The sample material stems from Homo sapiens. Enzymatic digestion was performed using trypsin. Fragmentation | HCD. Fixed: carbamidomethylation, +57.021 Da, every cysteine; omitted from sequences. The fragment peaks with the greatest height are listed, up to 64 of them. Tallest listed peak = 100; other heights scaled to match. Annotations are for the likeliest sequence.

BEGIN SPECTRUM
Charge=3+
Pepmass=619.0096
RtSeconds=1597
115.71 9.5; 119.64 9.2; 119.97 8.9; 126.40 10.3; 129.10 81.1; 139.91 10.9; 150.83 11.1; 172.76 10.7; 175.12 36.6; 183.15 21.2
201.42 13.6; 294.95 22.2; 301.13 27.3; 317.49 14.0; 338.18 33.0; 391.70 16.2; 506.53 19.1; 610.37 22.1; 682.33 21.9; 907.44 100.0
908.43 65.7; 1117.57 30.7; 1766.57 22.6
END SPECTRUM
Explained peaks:
* 175.12 = y1 +R
* 338.18 = y2 +Y
* 682.33 = y5 +NTE
* 907.44 = y7 +PQ
* 1117.57 = y9 +PI
* 610.37 = b6
Candidate: KPTSPVKPIPQNTEYR [good]
Modified residues: none
Calculated mass: 1853.9999 Da
Matched intensity: 40%
Source protein: Adenomatous polyposis coli protein (APC, P25054)
Organism: Homo sapiens
Residues the ladder does not order: K1-V6, P8-I9, P10-Q11, N12-E14